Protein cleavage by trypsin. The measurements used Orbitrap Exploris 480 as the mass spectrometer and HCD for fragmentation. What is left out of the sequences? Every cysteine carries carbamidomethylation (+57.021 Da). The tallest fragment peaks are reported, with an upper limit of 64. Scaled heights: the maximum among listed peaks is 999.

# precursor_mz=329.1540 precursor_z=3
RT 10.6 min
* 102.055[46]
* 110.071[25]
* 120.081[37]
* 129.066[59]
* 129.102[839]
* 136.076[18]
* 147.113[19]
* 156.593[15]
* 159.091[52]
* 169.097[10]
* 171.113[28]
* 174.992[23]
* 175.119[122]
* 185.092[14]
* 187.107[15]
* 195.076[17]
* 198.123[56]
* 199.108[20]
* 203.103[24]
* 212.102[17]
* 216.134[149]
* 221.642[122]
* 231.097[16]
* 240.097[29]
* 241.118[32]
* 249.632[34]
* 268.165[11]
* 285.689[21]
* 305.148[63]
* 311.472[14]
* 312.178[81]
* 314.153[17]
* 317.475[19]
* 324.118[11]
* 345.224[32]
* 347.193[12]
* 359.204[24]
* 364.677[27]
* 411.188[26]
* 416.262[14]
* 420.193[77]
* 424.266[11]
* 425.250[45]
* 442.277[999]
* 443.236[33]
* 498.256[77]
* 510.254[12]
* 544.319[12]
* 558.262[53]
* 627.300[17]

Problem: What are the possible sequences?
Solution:
  EQTEWHR	near certain

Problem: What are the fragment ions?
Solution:
m/z 175.119: y_1
m/z 312.178: y_2
m/z 156.593: y_2^2
m/z 498.256: y_3
m/z 249.632: y_3^2
m/z 627.300: y_4
m/z 314.153: y_4^2
m/z 364.677: y_5^2
m/z 241.118: y_3-NH3^2
m/z 305.148: y_4-H2O^2
m/z 420.193: y_6-NH3^2
m/z 240.097: b_2-H2O
m/z 102.055: a_1
m/z 110.071: H immonium
m/z 159.091: W immonium

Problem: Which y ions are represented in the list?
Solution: y1, y2, y3, y4 and y5.